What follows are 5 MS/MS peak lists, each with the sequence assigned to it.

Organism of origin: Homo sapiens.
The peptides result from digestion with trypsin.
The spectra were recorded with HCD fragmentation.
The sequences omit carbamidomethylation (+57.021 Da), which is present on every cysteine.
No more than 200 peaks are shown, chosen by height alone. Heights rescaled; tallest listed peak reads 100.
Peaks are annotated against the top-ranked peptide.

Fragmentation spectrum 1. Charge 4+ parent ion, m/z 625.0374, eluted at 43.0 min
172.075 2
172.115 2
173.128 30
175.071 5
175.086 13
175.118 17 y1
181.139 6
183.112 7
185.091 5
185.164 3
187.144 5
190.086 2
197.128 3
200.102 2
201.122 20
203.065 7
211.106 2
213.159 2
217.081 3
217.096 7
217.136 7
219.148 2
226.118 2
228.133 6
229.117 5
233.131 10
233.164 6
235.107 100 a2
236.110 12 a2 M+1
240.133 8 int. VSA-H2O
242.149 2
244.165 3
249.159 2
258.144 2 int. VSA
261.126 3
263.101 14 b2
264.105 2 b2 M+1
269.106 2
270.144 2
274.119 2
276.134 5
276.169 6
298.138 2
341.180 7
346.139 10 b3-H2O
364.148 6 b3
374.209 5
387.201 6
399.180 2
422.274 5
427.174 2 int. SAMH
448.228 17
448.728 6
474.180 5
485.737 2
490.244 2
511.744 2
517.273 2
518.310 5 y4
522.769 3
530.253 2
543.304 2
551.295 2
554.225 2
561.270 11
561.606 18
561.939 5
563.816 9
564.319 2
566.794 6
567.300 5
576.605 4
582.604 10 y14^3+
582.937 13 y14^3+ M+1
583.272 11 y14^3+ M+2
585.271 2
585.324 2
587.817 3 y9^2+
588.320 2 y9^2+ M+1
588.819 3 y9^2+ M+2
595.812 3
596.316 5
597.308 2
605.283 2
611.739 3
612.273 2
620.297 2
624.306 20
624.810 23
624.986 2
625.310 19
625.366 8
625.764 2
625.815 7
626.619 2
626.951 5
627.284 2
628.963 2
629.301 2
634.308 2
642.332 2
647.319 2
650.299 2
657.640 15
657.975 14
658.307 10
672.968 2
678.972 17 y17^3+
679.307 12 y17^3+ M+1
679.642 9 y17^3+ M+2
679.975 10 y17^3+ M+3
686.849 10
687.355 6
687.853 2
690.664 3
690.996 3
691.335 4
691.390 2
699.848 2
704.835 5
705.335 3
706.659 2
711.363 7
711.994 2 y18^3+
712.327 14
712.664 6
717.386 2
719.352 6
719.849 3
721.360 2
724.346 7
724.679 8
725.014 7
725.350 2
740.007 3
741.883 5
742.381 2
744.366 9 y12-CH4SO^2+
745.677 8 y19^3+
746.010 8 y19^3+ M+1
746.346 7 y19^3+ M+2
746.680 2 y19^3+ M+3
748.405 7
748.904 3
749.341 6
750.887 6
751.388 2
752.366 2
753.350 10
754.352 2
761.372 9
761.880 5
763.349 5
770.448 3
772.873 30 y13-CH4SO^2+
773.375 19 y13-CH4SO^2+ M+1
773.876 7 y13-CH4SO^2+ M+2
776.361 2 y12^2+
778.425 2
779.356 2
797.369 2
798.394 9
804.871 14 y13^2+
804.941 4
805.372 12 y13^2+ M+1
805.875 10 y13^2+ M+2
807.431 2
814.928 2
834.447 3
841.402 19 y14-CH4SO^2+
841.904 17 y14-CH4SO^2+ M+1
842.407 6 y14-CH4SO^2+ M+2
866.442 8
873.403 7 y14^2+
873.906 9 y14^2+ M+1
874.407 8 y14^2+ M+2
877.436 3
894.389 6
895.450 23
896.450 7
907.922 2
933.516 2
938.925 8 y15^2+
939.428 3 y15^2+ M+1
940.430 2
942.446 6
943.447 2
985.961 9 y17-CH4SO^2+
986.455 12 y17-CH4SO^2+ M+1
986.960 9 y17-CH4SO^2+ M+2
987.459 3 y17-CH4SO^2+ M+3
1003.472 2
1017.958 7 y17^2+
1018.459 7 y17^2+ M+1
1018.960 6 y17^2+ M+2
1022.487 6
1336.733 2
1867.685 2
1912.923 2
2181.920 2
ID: DFTVSAMHGDM[+15.9949]DQKERDVIMR
Confidence: very likely
Alternative assignments: DFTVSAMHGDMDQKERDVIM[+15.9949]R (long shot)

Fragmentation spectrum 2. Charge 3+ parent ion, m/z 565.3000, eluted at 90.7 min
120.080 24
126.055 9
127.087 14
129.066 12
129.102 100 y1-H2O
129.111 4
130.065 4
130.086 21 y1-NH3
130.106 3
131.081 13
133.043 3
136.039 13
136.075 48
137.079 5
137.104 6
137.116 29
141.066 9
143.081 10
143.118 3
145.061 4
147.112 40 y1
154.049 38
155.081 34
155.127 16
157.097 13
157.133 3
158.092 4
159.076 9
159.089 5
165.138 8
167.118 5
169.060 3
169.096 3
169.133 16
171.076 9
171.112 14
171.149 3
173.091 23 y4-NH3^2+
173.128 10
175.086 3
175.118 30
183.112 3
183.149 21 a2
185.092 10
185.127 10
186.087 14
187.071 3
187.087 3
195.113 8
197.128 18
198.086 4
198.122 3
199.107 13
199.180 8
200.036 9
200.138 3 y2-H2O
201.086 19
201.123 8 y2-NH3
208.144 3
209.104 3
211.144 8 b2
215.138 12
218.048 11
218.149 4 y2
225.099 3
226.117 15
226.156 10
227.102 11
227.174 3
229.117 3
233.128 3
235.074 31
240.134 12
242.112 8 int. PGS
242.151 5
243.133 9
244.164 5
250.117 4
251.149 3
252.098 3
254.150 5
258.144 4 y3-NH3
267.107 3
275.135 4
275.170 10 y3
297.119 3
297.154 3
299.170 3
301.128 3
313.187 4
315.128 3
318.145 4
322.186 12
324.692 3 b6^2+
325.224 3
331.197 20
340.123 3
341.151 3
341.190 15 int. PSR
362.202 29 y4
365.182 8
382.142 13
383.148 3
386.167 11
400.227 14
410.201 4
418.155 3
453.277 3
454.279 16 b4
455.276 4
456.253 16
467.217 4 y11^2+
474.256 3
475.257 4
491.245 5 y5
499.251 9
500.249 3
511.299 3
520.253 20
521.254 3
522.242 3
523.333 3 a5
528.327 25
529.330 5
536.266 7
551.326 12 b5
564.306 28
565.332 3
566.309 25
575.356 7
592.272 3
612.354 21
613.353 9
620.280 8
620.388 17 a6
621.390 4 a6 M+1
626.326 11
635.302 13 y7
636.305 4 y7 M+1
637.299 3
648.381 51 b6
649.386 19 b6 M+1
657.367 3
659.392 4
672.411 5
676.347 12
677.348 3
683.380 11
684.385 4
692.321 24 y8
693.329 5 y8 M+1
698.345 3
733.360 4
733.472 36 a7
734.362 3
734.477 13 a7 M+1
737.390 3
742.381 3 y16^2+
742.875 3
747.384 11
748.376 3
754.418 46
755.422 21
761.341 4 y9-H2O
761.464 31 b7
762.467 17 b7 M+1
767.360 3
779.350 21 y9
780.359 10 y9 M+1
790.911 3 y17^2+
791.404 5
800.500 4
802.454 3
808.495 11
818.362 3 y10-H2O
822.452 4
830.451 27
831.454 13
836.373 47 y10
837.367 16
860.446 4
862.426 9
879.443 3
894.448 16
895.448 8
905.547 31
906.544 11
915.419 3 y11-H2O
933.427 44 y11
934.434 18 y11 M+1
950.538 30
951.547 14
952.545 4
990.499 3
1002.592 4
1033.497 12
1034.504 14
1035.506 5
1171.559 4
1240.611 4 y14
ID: LPSRPPLPGSGGSQ[+0.9840]SGAK
Confidence: near certain

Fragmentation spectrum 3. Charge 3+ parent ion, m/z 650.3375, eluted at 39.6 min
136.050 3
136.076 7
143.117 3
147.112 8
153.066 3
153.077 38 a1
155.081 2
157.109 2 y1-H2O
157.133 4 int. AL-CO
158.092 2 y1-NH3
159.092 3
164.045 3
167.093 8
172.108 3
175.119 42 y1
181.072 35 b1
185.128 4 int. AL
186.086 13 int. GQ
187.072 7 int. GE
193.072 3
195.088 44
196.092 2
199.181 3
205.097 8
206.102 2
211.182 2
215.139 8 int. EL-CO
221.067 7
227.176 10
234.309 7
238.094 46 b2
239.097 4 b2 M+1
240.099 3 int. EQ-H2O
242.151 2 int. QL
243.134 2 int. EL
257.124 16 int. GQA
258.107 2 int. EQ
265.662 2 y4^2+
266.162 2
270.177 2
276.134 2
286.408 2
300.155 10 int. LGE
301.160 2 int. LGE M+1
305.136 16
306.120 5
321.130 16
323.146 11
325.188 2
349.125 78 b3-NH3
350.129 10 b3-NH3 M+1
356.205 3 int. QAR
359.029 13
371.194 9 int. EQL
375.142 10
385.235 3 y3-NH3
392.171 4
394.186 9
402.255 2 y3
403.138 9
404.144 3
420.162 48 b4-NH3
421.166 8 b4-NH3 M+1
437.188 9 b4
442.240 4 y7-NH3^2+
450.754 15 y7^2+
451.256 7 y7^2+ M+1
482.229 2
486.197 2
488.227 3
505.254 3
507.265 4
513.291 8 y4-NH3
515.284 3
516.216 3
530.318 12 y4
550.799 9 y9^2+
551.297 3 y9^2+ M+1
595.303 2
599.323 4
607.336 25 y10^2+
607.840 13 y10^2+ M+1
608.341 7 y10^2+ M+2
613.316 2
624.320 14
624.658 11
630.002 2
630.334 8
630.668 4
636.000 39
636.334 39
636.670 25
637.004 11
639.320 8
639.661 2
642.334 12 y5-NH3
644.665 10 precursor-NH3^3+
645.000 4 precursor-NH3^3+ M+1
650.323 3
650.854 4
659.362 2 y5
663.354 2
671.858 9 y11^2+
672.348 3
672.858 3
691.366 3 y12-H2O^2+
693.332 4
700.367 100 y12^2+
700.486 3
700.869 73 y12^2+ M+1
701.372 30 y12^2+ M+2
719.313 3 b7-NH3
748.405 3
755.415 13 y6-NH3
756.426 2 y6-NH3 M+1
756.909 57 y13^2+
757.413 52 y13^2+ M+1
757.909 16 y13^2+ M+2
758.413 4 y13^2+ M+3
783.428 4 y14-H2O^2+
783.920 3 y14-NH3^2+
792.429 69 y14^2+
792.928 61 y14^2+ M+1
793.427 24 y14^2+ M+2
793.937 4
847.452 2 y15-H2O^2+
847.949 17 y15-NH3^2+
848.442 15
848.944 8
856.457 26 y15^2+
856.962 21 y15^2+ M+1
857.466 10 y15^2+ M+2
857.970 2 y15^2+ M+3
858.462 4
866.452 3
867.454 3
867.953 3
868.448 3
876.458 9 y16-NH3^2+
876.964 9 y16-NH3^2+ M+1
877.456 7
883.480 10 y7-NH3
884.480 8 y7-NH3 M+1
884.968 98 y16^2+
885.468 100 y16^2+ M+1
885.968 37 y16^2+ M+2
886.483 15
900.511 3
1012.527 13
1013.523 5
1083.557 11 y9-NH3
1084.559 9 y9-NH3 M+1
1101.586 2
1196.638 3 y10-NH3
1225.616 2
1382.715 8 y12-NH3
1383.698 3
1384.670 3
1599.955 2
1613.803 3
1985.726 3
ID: [+43.0058]-HGQALGELAEQLEQARR
Confidence: near certain

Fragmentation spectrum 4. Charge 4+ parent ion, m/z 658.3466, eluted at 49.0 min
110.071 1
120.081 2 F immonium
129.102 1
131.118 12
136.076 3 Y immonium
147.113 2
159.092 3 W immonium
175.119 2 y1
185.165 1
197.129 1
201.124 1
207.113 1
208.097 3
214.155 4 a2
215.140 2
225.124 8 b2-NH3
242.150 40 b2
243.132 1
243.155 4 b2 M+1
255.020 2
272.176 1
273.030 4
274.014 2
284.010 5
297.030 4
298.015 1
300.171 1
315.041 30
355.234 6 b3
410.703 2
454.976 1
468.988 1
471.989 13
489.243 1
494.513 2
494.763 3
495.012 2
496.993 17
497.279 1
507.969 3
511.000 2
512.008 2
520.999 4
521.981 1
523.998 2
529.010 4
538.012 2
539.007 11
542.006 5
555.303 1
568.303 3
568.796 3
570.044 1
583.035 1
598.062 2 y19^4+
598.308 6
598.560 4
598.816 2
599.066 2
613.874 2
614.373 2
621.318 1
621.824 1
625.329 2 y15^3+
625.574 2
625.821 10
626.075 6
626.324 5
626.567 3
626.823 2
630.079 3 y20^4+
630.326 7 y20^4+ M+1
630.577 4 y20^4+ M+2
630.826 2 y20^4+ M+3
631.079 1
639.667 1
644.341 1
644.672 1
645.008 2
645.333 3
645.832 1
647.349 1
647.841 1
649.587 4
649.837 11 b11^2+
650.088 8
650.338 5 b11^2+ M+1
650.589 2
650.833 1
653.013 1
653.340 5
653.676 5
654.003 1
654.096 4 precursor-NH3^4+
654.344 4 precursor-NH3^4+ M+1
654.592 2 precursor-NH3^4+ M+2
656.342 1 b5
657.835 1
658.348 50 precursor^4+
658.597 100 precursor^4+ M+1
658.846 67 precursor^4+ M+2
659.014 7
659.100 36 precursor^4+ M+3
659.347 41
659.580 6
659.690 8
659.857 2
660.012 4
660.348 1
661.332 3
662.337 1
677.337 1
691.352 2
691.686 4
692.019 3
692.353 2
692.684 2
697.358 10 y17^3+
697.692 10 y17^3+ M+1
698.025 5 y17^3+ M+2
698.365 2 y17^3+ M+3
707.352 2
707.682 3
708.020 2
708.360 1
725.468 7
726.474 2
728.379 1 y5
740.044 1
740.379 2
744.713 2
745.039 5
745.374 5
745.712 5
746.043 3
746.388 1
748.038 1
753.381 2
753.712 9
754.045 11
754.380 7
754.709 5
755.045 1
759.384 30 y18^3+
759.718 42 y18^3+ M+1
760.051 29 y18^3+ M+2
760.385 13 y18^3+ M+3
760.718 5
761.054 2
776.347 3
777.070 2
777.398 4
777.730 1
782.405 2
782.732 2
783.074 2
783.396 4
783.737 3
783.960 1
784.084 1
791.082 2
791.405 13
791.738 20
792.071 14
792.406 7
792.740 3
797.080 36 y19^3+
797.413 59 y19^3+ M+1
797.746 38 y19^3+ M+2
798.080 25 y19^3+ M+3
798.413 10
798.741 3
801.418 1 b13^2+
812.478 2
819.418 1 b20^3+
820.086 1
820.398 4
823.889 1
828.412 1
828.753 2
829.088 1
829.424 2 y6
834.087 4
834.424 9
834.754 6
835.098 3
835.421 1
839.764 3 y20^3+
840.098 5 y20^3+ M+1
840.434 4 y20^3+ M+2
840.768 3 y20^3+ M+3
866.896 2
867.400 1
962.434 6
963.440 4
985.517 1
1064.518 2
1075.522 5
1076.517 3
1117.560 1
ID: LQIWDTAGQERFRSITRAYYR
Confidence: very likely

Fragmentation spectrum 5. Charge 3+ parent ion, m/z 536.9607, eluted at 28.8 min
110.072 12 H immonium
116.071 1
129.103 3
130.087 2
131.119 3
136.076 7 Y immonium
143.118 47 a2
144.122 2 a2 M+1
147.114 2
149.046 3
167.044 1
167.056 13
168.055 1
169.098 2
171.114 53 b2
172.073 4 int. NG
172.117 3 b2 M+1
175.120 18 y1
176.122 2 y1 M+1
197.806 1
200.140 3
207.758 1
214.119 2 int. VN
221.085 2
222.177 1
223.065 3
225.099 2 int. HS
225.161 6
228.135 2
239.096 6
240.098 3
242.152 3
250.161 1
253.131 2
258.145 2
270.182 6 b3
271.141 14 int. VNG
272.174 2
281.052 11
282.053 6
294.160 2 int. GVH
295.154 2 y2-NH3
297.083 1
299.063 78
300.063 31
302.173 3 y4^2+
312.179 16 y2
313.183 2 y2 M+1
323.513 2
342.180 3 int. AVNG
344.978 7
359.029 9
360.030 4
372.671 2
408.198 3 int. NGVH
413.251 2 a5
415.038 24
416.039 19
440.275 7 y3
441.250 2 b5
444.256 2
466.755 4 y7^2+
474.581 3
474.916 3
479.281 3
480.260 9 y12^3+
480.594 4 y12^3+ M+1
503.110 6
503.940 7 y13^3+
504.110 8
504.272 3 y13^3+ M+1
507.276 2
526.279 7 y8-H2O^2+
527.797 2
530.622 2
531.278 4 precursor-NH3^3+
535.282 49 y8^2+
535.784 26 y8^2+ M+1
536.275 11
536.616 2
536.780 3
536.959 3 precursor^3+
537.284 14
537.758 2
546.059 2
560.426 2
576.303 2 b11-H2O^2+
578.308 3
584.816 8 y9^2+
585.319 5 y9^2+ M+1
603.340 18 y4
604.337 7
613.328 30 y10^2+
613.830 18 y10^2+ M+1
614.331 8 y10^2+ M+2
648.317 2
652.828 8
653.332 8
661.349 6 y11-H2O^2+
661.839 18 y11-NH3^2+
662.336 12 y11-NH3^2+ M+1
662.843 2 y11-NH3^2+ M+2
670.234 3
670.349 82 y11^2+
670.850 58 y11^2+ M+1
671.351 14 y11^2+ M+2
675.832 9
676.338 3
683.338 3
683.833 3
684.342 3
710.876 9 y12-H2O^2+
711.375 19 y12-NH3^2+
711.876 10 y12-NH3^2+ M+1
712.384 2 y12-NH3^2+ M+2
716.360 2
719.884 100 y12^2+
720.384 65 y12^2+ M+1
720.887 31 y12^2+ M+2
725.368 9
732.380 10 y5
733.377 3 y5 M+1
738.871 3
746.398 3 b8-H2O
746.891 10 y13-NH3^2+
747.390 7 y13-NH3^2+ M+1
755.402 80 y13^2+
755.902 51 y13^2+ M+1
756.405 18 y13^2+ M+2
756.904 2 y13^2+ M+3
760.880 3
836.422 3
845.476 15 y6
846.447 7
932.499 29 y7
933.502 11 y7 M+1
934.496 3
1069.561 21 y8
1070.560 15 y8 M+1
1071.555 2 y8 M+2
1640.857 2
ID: VAVNGVHSLEYKHR
Confidence: near certain